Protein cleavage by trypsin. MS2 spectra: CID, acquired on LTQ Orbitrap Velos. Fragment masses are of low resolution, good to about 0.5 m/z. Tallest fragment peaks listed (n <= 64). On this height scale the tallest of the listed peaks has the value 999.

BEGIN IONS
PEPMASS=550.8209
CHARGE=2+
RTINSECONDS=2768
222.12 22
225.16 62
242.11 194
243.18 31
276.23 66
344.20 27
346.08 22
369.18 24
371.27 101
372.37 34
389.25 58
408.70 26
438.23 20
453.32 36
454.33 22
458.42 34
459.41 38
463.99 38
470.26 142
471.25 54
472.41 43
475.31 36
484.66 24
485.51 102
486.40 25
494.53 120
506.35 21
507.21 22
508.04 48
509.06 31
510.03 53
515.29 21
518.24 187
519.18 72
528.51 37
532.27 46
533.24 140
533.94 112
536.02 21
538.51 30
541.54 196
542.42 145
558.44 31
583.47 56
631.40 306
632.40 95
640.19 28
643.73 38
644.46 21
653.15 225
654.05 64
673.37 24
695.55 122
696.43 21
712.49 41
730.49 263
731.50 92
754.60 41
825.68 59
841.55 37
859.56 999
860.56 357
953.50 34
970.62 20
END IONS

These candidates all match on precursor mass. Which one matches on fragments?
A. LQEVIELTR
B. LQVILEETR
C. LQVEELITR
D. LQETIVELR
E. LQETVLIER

A, sequence LQEVIELTR. Matched b and y ions stand at 13 for A, 8 for B, 9 for C, 6 for D and 6 for E.

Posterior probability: 99%
Peaks accounted for:
225.16: b2-17
242.11: b2
276.23: y2
371.27: b3
372.37: b3+i
389.25: y3
453.32: b4-17
470.26: b4
471.25: b4+i
485.51: y8-18^2
494.53: y8^2
518.24: y4
519.18: y4+i
583.47: b5
631.40: y5
632.40: y5+i
730.49: y6
731.50: y6+i
841.55: y7-18
859.56: y7
860.56: y7+i
970.62: y8-17